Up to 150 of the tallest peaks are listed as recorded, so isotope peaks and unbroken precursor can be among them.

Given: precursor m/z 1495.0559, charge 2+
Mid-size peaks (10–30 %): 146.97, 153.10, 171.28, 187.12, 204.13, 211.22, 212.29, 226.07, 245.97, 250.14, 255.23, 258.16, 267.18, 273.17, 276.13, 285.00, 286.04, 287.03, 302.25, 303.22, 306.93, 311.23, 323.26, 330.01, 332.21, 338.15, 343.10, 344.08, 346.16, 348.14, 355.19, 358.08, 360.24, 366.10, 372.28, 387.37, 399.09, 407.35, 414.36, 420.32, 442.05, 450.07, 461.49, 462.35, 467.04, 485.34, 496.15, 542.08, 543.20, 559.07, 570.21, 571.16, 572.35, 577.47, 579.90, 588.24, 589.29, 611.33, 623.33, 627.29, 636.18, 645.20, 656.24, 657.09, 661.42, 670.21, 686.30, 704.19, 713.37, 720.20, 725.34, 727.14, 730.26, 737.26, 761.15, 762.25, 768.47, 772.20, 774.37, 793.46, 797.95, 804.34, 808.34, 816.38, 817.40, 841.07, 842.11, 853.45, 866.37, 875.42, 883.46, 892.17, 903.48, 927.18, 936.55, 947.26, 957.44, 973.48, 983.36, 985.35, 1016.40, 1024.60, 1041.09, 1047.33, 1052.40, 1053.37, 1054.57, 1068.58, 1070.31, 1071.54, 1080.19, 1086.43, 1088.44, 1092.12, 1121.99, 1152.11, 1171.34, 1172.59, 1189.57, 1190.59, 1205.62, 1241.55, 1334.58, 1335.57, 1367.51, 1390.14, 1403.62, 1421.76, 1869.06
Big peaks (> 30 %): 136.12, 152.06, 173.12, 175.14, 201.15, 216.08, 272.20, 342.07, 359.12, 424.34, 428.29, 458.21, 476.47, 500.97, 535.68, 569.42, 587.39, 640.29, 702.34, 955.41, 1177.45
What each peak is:
ion	m/z
y1 +R	175.14
y2 +P	272.20
y3 +S	359.12
y4 +V	458.21
y5 +E	587.39
y6 +D	702.34
y7 +D	817.40
y19^2	1052.40
b2 +SI	201.15
b4 +S(ph)Q	496.15
b6 +SS	670.21
y9-H2O	1053.37
y10-H3PO4	1088.44
y11-H3PO4	1189.57
b5-H3PO4	485.34
b9-H3PO4	875.42
b9-H2O	955.41
a2	173.12
y9-H3PO4 or b9	973.48
imm Y	136.12
y5 13C	588.24
y11-H3PO4 13C	1190.59
Interpretation: SIS(ph)QSSTDSYSSAASYTDS(ph)SDDEVSPR
Estimated confidence: 25%
Other candidates: SIS(ph)QSSTDSYSSAASYTDSS(ph)DDEVSPR (20%); SISQS(ph)STDSYSSAASYTDS(ph)SDDEVSPR (10%); SISQS(ph)STDSYSSAASYTDSS(ph)DDEVSPR (5%)
Same sequence; the site is what is uncertain.
Precursor neutral mass: 2988.097 Da

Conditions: Species: Mus musculus. Data acquired on Orbitrap Fusion Lumos. Low-resolution MS/MS; allow 0.5 m/z on fragment masses.